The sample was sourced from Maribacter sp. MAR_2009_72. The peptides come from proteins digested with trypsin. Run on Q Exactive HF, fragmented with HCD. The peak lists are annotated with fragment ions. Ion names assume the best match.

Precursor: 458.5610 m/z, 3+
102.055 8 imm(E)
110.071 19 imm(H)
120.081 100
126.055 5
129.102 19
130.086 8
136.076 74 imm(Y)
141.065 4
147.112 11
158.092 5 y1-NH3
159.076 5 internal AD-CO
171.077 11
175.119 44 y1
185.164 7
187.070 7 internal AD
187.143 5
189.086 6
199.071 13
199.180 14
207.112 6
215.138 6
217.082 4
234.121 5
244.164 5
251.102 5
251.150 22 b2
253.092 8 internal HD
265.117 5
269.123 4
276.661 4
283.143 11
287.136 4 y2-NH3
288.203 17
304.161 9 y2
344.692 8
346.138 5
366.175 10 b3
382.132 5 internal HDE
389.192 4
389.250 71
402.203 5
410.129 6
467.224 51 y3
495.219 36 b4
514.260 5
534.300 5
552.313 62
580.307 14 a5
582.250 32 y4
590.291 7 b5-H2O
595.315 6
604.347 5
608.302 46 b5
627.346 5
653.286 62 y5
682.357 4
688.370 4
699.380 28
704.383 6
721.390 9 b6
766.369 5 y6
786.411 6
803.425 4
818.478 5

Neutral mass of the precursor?
With 1.00728 as the proton mass, (m/z − 1.00728) × 3 = 1372.661 Da.

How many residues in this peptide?
Peptide length = 11 residues.

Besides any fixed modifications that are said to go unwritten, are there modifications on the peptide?
The answer is no.

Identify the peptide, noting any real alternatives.
LHDELIADYER (high, 99%)

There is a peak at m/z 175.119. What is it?
Peak at m/z 175.119, assigned y1: the last residue (R), charge 1+.

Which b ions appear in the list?
b2, b3, b4, b5 and b6.

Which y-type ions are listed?
y1, y2, y3, y4, y5 and y6.